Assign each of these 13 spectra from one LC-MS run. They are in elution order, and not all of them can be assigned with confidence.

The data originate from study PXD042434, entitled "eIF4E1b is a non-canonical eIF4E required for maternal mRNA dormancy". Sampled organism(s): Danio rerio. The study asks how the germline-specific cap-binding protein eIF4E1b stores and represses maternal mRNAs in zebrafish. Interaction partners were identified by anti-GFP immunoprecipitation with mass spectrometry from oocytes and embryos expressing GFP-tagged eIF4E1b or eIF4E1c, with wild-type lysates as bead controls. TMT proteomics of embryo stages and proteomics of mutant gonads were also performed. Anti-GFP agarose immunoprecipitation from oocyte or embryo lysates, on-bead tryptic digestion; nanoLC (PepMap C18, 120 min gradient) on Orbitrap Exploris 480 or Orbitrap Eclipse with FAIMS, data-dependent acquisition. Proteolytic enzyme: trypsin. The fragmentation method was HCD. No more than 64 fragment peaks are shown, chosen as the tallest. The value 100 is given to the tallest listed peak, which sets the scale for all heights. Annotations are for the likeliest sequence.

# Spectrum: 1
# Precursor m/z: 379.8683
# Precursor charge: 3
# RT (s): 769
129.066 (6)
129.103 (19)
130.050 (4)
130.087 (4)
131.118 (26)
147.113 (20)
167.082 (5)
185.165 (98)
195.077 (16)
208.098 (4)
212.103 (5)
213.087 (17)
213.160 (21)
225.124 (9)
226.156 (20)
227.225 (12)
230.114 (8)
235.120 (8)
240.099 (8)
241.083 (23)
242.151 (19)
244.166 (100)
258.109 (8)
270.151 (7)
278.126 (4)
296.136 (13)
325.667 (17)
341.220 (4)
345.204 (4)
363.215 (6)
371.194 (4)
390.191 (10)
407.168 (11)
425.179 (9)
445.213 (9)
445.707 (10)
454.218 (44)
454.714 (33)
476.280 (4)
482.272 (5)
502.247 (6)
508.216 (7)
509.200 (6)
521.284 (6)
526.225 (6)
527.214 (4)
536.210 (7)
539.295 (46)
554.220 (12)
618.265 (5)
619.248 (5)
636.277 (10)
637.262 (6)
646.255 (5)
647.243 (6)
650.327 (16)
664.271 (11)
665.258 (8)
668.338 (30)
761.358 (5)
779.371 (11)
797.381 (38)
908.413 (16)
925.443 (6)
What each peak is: 147.113 y1 +K | 244.166 y2 +P | 482.272 y4 +TH | 539.295 y5 +G | 270.151 y5^2 | 668.338 y6 +Q(deam) | 797.381 y7 +E | 925.443 y8 +Q | 213.160 b2 +VL | 341.220 b3 +Q | 129.103 y1-18 | 130.087 y1-17 | 226.156 y2-18 | 363.215 y3-18 | 521.284 y5-18 | 650.327 y6-18 | 325.667 y6-18^2 | 779.371 y7-18 | 390.191 y7-18^2 | 908.413 y8-17 | 454.218 y8-18^2 | 454.714 y8-17^2 | 185.165 a2 | 230.114 int(QE-28) | 235.120 int(HP) | 240.099 int(QE-18) | 242.151 int(LQ) | 258.109 int(QE) | 278.126 int(GTH-18) | 296.136 int(GTH) | 371.194 int(LQE) | 425.179 int(Q(deam)GTH)
Shortlist:
- VLQEQ(deam)GTHPK, probability 99%

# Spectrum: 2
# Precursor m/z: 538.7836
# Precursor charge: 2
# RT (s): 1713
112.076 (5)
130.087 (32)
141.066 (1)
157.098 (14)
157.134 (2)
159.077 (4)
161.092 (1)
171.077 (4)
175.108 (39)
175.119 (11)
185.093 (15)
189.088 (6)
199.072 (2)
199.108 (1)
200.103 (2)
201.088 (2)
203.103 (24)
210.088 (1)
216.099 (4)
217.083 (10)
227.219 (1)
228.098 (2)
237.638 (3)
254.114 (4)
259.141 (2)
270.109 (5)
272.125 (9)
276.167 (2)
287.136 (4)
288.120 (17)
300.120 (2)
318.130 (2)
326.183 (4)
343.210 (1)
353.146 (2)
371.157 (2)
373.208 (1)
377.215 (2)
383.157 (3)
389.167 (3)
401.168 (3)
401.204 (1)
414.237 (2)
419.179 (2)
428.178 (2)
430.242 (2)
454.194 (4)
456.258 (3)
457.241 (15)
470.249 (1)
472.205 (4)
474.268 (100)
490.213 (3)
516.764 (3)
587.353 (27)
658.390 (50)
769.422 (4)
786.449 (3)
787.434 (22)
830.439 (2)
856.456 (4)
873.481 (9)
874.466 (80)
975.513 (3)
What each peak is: 175.119 y1 +R | 276.167 y2 +T | 377.215 y3 +T | 474.268 y4 +P | 587.353 y5 +I | 658.390 y6 +A | 787.434 y7 +Q(deam) | 874.466 y8 +S | 975.513 y9 +T | 203.103 b2 +TT | 419.179 b4 +SQ(deam) | 490.213 b5 +A | 259.141 y2-17 | 456.258 y4-18 | 457.241 y4-17 | 769.422 y7-18 | 856.456 y8-18 | 185.093 b2-18 | 272.125 b3-18 | 401.168 b4-18 | 472.205 b5-18 | 175.108 a2 | 161.092 int(TS-28) | 171.077 int(TS-18) | 189.088 int(TS) | 199.072 int(SQ(deam)-18) | 199.108 int(PT) | 201.088 int(Q(deam)A) | 217.083 int(SQ(deam)) | 270.109 int(SQ(deam)A-18) | 288.120 int(SQ(deam)A) | 300.120 int(TSQ(deam)-18) | 318.130 int(TSQ(deam)) | 389.167 int(TSQ(deam)A) | 401.204 int(SQ(deam)AI)
Shortlist:
- TTSQ(deam)AIPTTR, probability 99%

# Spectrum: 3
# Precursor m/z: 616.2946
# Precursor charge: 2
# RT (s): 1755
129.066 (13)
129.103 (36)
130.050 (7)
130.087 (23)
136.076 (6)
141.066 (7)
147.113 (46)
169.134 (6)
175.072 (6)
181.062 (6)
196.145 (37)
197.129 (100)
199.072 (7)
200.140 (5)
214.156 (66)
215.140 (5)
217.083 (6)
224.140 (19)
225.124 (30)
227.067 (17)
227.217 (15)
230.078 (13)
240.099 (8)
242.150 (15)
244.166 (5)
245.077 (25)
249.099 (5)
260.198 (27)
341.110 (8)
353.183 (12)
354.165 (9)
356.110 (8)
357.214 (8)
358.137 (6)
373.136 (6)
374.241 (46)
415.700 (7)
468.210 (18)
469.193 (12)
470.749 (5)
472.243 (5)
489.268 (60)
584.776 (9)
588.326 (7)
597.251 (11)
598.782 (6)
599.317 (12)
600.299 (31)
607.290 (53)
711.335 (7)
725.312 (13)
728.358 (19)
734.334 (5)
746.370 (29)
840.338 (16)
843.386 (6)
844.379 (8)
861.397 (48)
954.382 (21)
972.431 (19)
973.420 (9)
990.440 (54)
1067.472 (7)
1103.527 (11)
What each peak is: 147.113 y1 +K | 260.198 y2 +L | 374.241 y3 +N | 489.268 y4 +N(deam) | 746.370 y6 +EQ | 861.397 y7 +D | 990.440 y8 +E | 1103.527 y9 +L | 242.150 b2 +QL | 129.103 y1-18 | 130.087 y1-17 | 357.214 y3-17 | 472.243 y4-17 | 600.299 y5-17 | 728.358 y6-18 | 843.386 y7-18 | 972.431 y8-18 | 973.420 y8-17 | 224.140 b2-18 | 225.124 b2-17 | 353.183 b3-18 | 354.165 b3-17 | 468.210 b4-18 | 469.193 b4-17 | 597.251 b5-18 | 725.312 b6-18 | 840.338 b7-18 | 954.382 b8-18 | 1067.472 b9-18 | 214.156 a2 | 607.290 precursor-18^2 | 217.083 int(ED-28) | 227.067 int(ED-18) | 230.078 int(N(deam)N) | 245.077 int(ED) | 358.137 int(QN(deam)N) | 373.136 int(DEQ)
Shortlist:
- QLEDEQN(deam)NLK, probability 95%

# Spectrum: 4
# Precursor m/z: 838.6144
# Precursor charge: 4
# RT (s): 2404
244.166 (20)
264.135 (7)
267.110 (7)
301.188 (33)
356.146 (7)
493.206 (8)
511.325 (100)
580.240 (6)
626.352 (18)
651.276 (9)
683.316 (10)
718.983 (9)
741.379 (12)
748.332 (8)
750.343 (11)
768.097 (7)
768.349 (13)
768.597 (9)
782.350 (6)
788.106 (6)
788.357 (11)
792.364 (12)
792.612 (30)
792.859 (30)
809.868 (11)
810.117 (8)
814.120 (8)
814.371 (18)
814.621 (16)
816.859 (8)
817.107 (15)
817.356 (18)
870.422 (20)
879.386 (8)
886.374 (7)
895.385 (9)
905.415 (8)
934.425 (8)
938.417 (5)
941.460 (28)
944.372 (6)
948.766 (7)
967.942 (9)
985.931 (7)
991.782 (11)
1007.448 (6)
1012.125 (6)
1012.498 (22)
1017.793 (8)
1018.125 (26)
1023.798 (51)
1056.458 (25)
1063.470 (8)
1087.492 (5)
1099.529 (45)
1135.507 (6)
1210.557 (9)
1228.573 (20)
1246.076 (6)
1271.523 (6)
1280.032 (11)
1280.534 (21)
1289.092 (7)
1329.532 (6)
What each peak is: 244.166 y2 +PK | 301.188 y3 +G | 511.325 y5 +PL | 626.352 y6 +D | 741.379 y7 +D | 870.422 y8 +E | 941.460 y9 +A | 1012.498 y10 +A | 1099.529 y11 +S | 1228.573 y12 +E | 683.316 y13^2 +H | 1056.458 y28^3 | 816.859 y29^4 +P | 934.425 b9 | 1063.470 b10 +E | 1210.557 y12-18 | 782.350 y15-98^2 | 944.372 y17-17^2 | 967.942 y18-98^2 | 1289.092 y24-98^2 | 264.135 b3-18 | 817.356 b8-18 | 814.120 precursor-98^4 | 267.110 int(EH) | 356.146 int(PEE) | 493.206 int(PEEH) | 580.240 int(PEEHS) | 651.276 int(PEEHSA) | 814.371 precursor-98^4 M+1 | 814.621 precursor-98^4 M+2 | 817.107 y29^4 M+1
Shortlist:
- SPPEEHSAVEQQKQDS(ph)EHESAAEDDPLGPK, probability 95%

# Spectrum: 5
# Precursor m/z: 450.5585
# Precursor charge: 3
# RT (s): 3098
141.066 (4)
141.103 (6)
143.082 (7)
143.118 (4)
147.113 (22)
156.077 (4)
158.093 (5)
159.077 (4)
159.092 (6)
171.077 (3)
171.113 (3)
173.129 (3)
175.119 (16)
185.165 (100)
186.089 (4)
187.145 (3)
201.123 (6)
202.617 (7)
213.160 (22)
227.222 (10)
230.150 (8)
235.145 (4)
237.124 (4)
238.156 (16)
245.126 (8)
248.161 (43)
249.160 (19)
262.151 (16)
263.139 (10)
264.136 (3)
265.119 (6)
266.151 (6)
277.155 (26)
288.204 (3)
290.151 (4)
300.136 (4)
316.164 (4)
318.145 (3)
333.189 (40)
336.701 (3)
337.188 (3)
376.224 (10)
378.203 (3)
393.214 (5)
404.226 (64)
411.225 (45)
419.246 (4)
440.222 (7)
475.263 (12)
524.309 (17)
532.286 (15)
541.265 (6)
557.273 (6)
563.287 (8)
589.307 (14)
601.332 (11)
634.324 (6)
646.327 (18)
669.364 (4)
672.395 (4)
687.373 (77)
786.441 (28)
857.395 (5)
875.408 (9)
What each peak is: 175.119 y1 +R | 262.151 y2 +S | 333.189 y3 +A | 404.226 y4 +A | 202.617 y4^2 | 475.263 y5 +A | 532.286 y6 +G | 589.307 y7 +G | 646.327 y8 +G | 875.408 b9 | 158.093 y1-17 | 245.126 y2-17 | 316.164 y3-17 | 857.395 b9-18 | 186.089 int(GGA) | 300.136 int(FT(-h2o)S-18) | 318.145 int(FT(-h2o)S) | 159.092 imm W
Shortlist:
- VFT(-h2o)SWTGGGAAASR, probability 35%
- VFTSWT(-h2o)GGGAAASR, probability 30%
- VFTS(-h2o)WTGGGAAASR, probability 20%
The doubt is over which residue is modified.

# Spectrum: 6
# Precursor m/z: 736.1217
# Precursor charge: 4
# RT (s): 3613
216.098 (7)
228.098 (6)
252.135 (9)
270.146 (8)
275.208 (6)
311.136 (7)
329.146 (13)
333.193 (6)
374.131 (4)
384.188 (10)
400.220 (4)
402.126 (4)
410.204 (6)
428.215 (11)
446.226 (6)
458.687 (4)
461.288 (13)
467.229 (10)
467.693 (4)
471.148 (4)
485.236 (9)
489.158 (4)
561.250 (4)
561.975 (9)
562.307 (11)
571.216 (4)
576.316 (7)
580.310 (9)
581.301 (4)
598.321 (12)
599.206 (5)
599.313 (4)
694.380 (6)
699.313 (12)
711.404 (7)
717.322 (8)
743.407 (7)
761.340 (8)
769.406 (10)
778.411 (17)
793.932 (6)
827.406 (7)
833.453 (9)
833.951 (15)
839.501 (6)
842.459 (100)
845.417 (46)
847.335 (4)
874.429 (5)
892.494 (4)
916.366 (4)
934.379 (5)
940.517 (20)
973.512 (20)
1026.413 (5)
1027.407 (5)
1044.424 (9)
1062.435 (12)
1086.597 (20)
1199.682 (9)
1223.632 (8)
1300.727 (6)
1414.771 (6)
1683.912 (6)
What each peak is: 275.208 y2 +KK | 461.288 y3 +W | 576.316 y4 +D | 845.417 y7 +PGD | 973.512 y8 +K | 1086.597 y9 +I | 1199.682 y10 +I | 1300.727 y11 +T | 1414.771 y12 +N | 743.407 y13^2 +A | 793.932 y14^2 +T | 1683.912 y15 +P | 842.459 y15^2 | 561.975 y15^3 | 940.517 y17^2 +PV | 446.226 b5 | 561.250 b6 +N(deam) | 827.406 y7-18 | 833.453 y15-18^2 | 833.951 y15-17^2 | 228.098 b3-18 | 329.146 b4-18 | 428.215 b5-18 | 916.366 b10-17 | 1044.424 b11-17 | 216.098 int(SQ) | 252.135 int(PTA-18) | 270.146 int(PTA) | 384.188 int(PTAN) | 400.220 int(ANTI) | 485.236 int(PTANT) | 571.216 int(PGDDW) | 580.310 int(PVPTAN) | 598.321 int(PTANTI) | 699.313 int(PGDDWK) | 562.307 y15^3 M+1
Shortlist:
- ASSTVN(deam)NGNSQPVPTANTIIKPGDDWKK with an M+1 precursor, probability 45%
- ASSTVNN(deam)GNSQPVPTANTIIKPGDDWKK with an M+1 precursor, probability 40%

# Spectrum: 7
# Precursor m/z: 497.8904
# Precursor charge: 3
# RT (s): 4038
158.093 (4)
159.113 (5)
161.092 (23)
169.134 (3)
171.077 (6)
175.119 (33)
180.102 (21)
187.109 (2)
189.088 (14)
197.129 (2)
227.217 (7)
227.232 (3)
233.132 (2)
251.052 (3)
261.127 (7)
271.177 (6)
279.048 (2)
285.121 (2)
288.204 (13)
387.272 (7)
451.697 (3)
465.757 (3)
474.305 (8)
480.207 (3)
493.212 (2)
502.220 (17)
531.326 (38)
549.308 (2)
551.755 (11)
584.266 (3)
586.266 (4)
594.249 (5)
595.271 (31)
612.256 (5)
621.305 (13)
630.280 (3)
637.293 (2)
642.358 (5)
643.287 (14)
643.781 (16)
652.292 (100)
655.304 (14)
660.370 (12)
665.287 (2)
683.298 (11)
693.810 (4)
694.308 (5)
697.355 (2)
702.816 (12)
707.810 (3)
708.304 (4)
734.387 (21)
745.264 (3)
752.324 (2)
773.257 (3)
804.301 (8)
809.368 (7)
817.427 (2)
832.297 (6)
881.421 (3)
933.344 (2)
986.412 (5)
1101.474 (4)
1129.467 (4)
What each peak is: none made
Shortlist: unassigned

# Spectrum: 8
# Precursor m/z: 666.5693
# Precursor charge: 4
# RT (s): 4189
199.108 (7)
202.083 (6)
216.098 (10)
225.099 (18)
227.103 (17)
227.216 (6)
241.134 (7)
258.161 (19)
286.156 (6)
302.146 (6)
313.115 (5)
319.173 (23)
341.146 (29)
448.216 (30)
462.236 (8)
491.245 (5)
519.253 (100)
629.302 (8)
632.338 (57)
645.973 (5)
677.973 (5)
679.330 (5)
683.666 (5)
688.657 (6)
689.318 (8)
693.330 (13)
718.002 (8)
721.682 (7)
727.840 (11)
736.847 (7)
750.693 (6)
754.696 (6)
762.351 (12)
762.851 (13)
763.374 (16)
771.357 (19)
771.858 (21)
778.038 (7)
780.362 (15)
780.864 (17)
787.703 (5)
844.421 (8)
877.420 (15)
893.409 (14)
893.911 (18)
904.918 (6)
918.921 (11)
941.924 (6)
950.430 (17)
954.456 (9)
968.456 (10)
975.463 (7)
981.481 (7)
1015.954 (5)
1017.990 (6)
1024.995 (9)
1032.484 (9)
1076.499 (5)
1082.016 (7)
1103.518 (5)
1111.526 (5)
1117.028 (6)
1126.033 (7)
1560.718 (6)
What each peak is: 319.173 y3 +SGR | 448.216 y4 +E | 519.253 y5 +A | 632.338 y6 +L | 763.374 y7 +M | 877.420 y8 +N | 1103.518 y10 +PE | 462.236 b4 | 844.421 b8 | 981.481 b9 +H | 491.245 b9^2 | 629.302 b11^2 +FE | 693.330 b12^2 +Q | 736.847 b13^2 +S | 780.362 b14^2 +S | 893.409 b16^2 +PE | 950.430 b17^2 +N | 1015.954 b18^2 +M | 302.146 y3-17 | 216.098 y4-17^2 | 258.161 b2-18 | 1111.526 b10-17 | 727.840 b13-18^2 | 771.357 b14-18^2 | 941.924 b17-17^2 | 199.108 int(EP-28) | 227.103 int(EP) | 341.146 int(PEN) | 771.858 b14-18^2 M+1 | 780.864 b14^2 M+1 | 893.911 b16^2 M+1
Shortlist:
- KFGEPEGVHFEQSSPENMLAESGR with an M+1 precursor, probability 90%

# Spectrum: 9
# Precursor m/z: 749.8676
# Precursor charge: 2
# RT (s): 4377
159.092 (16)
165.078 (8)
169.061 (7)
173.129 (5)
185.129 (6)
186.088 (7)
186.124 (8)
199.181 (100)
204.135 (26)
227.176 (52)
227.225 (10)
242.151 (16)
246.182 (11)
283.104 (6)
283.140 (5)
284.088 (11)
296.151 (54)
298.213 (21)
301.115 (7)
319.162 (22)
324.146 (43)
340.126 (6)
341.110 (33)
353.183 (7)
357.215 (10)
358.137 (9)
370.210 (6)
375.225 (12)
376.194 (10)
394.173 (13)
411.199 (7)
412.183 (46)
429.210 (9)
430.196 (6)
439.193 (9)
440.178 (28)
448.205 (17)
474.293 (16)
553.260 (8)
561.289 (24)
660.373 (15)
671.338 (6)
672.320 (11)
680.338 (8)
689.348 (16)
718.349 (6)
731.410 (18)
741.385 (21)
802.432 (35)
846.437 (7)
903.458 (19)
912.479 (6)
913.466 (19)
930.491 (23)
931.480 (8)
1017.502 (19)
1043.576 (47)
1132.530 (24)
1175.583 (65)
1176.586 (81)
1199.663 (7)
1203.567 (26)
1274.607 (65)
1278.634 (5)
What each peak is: 376.194 y3 +NSR | 718.349 y6 +IND | 1175.583 y10 | 324.146 b2 +HW | 913.466 y8-18 | 672.320 y11-18^2 | 553.260 b9-18^2 | 296.151 a2 | 159.092 imm W | 1176.586 y10 M+1
Shortlist:
- HWPFNVINDNSR, probability 30%

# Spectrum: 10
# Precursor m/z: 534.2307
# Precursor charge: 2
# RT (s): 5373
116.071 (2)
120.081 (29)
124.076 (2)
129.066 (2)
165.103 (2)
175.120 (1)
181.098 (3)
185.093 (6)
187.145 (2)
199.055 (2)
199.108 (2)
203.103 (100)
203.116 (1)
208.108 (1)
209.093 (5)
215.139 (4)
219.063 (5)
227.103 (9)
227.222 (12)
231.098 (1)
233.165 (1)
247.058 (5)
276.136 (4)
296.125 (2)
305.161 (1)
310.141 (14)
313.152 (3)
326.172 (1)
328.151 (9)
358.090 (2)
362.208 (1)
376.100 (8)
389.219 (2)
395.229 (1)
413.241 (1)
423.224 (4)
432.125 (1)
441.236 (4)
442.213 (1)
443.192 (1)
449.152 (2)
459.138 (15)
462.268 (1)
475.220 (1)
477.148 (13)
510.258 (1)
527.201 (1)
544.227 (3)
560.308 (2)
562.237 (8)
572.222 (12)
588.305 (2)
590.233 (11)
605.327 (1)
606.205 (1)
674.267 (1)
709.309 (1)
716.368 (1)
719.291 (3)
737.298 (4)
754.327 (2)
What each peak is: 203.103 y2 +PS | 247.058 b2 +C[+45.9877]P | 376.100 b3 +E | 477.148 b4 +T | 590.233 b5 +L | 737.298 b6 +F | 185.093 y2-18 | 313.152 y3-18 | 358.090 b3-18 | 459.138 b4-18 | 572.222 b5-18 | 719.291 b6-18 | 219.063 a2 | 449.152 a4 | 562.237 a5 | 709.309 a6 | 187.145 int(TL-28) | 199.108 int(PE-28) | 209.093 int(PE-18) | 215.139 int(TL) | 227.103 int(PE) | 231.098 int(ET) | 276.136 int(FQ) | 310.141 int(PET-18) | 328.151 int(PET) | 362.208 int(TLF) | 389.219 int(LFQ) | 441.236 int(PETL) | 588.305 int(PETLF) | 716.368 int(PETLFQ) | 120.081 imm F
Shortlist:
- C[+45.9877]PETLFQPS, probability 85%

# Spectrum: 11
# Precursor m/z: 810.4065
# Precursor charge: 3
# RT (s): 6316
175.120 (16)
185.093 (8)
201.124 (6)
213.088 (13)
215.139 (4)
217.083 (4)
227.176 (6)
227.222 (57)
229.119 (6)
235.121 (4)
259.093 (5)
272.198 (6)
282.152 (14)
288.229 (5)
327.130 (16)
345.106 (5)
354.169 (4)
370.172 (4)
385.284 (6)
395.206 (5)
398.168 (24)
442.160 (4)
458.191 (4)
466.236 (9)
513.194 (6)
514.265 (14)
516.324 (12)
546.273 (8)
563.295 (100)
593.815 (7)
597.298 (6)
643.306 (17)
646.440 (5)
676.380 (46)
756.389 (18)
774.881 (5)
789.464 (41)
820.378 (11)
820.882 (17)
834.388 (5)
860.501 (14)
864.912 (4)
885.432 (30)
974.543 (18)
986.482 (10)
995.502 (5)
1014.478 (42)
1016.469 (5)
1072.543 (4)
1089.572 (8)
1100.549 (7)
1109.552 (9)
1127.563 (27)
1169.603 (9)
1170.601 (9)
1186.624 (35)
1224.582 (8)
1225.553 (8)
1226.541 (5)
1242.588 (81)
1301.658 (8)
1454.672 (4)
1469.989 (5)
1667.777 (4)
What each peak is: 175.120 y1 +R | 395.206 y3 +GY | 466.236 y4 +A | 563.295 y5 +P | 282.152 y5^2 | 676.380 y6 +L | 789.464 y7 +L | 860.501 y8 +A | 974.543 y9 +N | 1089.572 y10 +D | 1186.624 y11 +P | 593.815 y11^2 | 1301.658 y12 +D | 514.265 b4 | 643.306 b5 +E | 756.389 b6 +L | 885.432 b7 +E | 1014.478 b8 +E | 1127.563 b9 +L | 1242.588 b10 +D | 1454.672 b12 +PD | 820.378 b14^2 +NA | 546.273 y5-17 | 1072.543 y10-17 | 1169.603 y11-17 | 1109.552 b9-18 | 1224.582 b10-18 | 1225.553 b10-17 | 986.482 a8 | 185.093 int(DP-28) | 201.124 int(LD-28) | 213.088 int(DP) | 227.176 int(LL) | 229.119 int(LD) | 259.093 int(EE) | 327.130 int(PDN) | 398.168 int(PDNA) | 442.160 int(DPDN) | 820.882 b14^2 M+1 | 1170.601 y11-17 M+1
Shortlist:
- RLEDELEELDPDNALLPAGYR with an M+1 precursor, probability 99%

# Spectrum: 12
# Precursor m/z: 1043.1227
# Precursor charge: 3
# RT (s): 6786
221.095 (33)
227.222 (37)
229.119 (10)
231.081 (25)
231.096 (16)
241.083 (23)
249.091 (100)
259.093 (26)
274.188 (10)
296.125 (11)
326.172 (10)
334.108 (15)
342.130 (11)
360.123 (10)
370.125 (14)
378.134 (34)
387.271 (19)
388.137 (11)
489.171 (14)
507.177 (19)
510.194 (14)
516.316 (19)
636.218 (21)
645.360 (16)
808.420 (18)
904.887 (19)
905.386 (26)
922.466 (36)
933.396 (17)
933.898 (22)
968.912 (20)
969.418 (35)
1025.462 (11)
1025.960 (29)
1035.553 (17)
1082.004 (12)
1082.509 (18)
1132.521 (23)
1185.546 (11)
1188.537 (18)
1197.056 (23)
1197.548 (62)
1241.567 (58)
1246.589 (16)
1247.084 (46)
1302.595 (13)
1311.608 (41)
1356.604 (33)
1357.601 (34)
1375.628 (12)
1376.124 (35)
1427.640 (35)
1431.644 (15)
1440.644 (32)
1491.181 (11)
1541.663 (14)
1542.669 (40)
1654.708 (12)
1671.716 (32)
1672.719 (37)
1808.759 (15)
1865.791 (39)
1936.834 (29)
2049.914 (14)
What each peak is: 274.188 y2 +VR | 387.271 y3 +L | 516.316 y4 +E | 645.360 y5 +E | 808.420 y6 +Y | 922.466 y7 +N | 1035.553 y8 +I | 1241.567 y10 +GC[+45.9877] | 1356.604 y11 +N[+0.9840] | 1427.640 y12 +A | 1542.669 y13 +D | 1671.716 y14 +E | 1808.759 y15 +H | 904.887 y15^2 | 1865.791 y16 +G | 933.396 y16^2 | 1936.834 y17 +A | 968.912 y17^2 | 2049.914 y18 +L | 1025.462 y18^2 | 1082.004 y19^2 +L | 1132.521 y20^2 +T | 1197.056 y21^2 +E | 1246.589 y22^2 +V | 1375.628 y24^2 +EE | 249.091 b2 +M[+15.9949]T | 378.134 b3 +E | 507.177 b4 +E | 636.218 b5 +E | 1188.537 y21-17^2 | 1302.595 y23-17^2 | 1431.644 y25-17^2 | 231.081 b2-18 | 360.123 b3-18 | 489.171 b4-18 | 221.095 a2 | 229.119 int(EV) | 231.096 int(TE) | 241.083 int(EE-18) | 259.093 int(EE) | 370.125 int(EEE-18) | 388.137 int(EEE) | 905.386 y15^2 M+1 | 933.898 y16^2 M+1 | 969.418 y17^2 M+1 | 1082.509 y19^2 M+1 | 1197.548 y21^2 M+1 | 1247.084 y22^2 M+1 | 1357.601 y11 M+1 | 1376.124 y24^2 M+1 | 1672.719 y14 M+1
Shortlist:
- M[+15.9949]TEEEVETLLAGHEDAN[+0.9840]GC[+45.9877]INYEELVR, probability 90%

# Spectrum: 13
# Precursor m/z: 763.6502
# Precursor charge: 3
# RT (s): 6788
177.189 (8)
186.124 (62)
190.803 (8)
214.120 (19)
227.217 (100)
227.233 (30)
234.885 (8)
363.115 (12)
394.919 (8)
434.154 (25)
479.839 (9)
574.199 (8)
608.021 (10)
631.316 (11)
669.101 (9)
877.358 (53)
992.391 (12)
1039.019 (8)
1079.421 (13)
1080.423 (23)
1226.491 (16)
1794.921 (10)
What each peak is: 631.316 y5 | 877.358 y7 +PC[+45.9877] | 992.391 y8 +D | 1079.421 y9 +S | 1226.491 y10 +F | 214.120 b2 +NV | 363.115 b3 +C[+45.9877] | 434.154 b4 +A | 186.124 a2
Shortlist:
- NVC[+45.9877]AISASN[+0.9840]GVFSDPC[+45.9877]YGTYK, probability 90%